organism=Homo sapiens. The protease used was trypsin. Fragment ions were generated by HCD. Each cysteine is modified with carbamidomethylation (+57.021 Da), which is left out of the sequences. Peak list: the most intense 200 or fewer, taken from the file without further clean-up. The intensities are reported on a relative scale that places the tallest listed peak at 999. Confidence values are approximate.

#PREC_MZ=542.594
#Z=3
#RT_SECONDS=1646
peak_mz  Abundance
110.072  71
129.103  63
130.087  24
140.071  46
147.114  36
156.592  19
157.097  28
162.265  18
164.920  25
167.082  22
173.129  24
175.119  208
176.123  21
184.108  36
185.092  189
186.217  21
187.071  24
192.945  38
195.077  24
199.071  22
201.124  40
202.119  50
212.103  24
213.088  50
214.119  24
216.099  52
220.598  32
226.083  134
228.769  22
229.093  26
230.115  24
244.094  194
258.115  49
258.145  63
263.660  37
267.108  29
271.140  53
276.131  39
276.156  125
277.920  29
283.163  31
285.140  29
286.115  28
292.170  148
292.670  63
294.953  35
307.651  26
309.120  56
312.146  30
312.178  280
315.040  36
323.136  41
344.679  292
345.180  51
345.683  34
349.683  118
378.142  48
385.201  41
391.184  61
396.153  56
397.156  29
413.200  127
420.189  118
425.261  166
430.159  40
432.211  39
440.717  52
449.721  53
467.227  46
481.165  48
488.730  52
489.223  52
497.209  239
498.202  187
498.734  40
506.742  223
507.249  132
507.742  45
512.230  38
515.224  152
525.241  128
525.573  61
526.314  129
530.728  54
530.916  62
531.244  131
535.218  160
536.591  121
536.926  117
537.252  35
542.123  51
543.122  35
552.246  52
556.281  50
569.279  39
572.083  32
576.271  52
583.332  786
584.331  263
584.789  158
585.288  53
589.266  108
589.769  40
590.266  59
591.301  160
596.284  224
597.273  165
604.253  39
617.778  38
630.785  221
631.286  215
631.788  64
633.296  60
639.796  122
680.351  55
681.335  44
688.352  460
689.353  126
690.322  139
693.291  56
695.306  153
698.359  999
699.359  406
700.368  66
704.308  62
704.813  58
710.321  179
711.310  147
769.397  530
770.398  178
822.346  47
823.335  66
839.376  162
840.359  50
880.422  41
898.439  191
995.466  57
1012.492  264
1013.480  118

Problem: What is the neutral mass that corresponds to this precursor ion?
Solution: With 1.00728 as the proton mass, (m/z − 1.00728) × 3 = 1624.760 Da.

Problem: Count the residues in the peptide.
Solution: Its length is 15 residues.

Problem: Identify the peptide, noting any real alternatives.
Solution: QTNNGVNEADGTIHR
Reliability: high, 99%

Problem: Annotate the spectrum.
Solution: y6+ (698.36), y5+ (583.33), y7+ (769.40), y6+ M+1 (699.36), y2+ (312.18), y9+ (1012.49), y5+ M+1 (584.33), b5-H2O+ (497.21), b6-H2O+ (596.28), y9++ (506.74), y1+ (175.12), int. NE (244.09), y8+ (898.44), b5-NH3+ (498.20), b7-H2O+ (710.32), y7+ M+1 (770.40), y3+ (425.26), b8-H2O+ (839.38), y11++ (584.79), b5+ (515.22), y5++ (292.17), b7-NH3+ (711.31), y13-NH3++ (690.32), int. NE-H2O (226.08), y9++ M+1 (507.25), y4+ (526.31), prec-H2O+++ (536.59), y6++ (349.68), prec-H2O+++ M+1 (536.93), imm H (110.07), y6+ M+2 (700.37), int. GV-CO (129.10), y5++ M+1 (292.67), y12-NH3++ (633.30), y9-NH3+ (995.47), y6-H2O+ (680.35), y11++ M+1 (585.29), y8++ (449.72), int. NGV (271.14), y8-H2O++ (440.72), y11-NH3++ (576.27), int. TN (216.10), b2-NH3+ (213.09), y10++ (556.28), b8-NH3+ (840.36), a2+ (202.12), y6-NH3+ (681.34), y7++ (385.20), y8-H2O+ (880.42), int. NEAD (430.16), y4++ (263.66), y5-H2O++ (283.16), int. NNG (286.12), int. GV (157.10), int. NN (229.09), b2+ (230.12), b2-H2O+ (212.10), int. VN (214.12), int. AD (187.07), y1+ M+1 (176.12), y2++ (156.59)

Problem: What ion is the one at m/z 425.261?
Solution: Identity of m/z 425.261: y3+ - the last 3 residues (IHR), charge 1+.

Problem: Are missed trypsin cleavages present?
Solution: None.

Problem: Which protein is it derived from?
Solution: Spermatogenesis-associated protein 1 (SPATA1, Q5VX52), residues 157 to 171.

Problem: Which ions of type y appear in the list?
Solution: y1, y2, y3, y4, y5, y6, y7, y8, y9, y10 and y11.